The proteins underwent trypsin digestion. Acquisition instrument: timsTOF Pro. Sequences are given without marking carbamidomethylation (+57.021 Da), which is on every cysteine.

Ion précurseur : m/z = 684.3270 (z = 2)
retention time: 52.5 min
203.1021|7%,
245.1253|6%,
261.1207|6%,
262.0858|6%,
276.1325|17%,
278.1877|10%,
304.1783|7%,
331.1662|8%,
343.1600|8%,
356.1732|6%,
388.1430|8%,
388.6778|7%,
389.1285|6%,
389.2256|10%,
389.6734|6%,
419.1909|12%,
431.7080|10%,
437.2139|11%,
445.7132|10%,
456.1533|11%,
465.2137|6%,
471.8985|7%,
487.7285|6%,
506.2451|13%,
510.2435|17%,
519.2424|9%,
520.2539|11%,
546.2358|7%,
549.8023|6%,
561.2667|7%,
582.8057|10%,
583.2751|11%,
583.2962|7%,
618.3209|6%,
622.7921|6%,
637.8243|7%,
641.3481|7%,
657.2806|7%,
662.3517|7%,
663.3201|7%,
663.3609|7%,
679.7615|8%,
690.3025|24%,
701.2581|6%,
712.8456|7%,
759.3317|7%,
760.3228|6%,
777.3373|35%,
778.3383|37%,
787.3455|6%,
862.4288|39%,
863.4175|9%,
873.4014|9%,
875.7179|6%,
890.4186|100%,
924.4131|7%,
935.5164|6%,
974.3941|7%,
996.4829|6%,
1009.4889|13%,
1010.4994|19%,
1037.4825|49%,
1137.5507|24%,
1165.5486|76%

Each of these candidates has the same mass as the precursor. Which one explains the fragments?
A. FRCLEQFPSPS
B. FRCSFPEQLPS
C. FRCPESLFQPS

C. Looking at matched b and y ions, we get 4 for A, 5 for B and 12 for C.

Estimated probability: 0.99
Assigned peaks:
ion	m/z
b7	890.4186
b9	1165.5486
b8	1037.4825
a7	862.4288
b6	777.3373
a9	1137.5507
b5	690.3025
internal FQ	276.1325
b8-H2O++	510.2435
a8	1009.4889
b9++	583.2751
b7++	445.7132
b8++	519.2424
b7-NH3	873.4014
y3	331.1662
y2	203.1021
b2	304.1783
b4	561.2667
b6-H2O	759.3317
b10-H2O++	622.7921
b6-NH3	760.3228